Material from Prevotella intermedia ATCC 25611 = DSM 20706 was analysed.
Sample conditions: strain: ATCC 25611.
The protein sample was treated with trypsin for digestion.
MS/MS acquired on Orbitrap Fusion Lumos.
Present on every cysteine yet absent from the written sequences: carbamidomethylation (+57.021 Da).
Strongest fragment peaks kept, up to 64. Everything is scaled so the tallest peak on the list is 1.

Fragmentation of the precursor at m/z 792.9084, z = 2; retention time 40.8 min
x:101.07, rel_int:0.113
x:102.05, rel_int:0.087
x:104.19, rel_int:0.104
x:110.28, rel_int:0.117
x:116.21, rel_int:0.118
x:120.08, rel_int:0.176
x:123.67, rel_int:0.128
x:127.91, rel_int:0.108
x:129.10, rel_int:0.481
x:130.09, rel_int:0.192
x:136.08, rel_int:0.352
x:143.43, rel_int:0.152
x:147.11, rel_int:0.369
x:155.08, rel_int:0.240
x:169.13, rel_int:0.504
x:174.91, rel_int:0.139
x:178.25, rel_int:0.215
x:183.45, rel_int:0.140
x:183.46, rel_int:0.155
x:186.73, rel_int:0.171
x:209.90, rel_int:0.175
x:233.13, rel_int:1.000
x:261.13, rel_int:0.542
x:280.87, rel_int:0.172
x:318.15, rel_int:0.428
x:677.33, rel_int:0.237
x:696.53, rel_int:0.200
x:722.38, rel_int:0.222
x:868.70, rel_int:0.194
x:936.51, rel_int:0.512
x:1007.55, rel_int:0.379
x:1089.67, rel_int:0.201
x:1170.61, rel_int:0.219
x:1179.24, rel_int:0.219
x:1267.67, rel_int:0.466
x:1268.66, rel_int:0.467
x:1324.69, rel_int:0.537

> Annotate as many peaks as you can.
| m/z | ion |
|---|---|
| 233.13 | a2 |
| 261.13 | b2 |
| 1324.69 | y12 |
| 936.51 | y8 |
| 129.10 | y1-H2O |
| 1268.66 | y11 isotope |
| 1267.67 | y11 |
| 318.15 | b3 |
| 1007.55 | y9 |
| 147.11 | y1 |
| 136.08 | imm Y |
| 155.08 | int. GP |
| 722.38 | y6 |
| 1170.61 | y10 |
| 130.09 | y1-NH3 |

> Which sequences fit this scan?
  M[Oxidation]IGPYATLNANYIK: 99%

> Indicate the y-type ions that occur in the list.
y1, y6, y8, y9, y10, y11 and y12.

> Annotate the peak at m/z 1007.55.
The m/z 1007.55 peak is y9, meaning the last 9 residues (ATLNANYIK), charge 1+.